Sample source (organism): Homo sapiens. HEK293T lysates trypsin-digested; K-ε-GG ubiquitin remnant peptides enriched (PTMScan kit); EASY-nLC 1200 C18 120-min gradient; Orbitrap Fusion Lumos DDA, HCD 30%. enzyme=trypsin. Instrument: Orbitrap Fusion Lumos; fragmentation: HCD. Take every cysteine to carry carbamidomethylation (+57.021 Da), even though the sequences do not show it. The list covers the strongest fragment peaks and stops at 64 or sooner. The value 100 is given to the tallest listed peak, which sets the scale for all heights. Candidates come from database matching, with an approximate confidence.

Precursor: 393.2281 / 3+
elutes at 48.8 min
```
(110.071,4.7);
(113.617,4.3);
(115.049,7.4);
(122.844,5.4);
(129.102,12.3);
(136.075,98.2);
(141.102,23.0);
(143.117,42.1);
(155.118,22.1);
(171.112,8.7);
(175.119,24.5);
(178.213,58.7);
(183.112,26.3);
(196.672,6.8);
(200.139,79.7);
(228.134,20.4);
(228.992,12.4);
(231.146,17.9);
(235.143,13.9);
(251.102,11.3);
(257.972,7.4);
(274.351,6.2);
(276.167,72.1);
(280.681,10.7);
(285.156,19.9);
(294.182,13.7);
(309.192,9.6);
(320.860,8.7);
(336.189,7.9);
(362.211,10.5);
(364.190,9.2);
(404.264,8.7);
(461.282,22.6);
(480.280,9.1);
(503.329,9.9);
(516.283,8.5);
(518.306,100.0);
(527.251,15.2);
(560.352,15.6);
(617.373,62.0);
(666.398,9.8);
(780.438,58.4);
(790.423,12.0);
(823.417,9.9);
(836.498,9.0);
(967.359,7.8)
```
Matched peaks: 136.075 -> imm(Y), 143.117 -> LG-CO internal, 171.112 -> LG internal, 175.119 -> y1, 200.139 -> a2, 228.134 -> b2, 276.167 -> y2, 285.156 -> b3, 309.192 -> y4^2, 518.306 -> y3, 617.373 -> y4, 780.438 -> y5
Proposed peptide: NLGLYVK[+114.0429]TR
Assignment confidence: secure
PTMs: a diglycine remnant of ubiquitin on K7
Calculated mass: 1176.6615 Da
Matched intensity: 58%
Cleavages seen: 7 of 8
Taxon: Homo sapiens
Order not fixed by the main ion series: N1-L2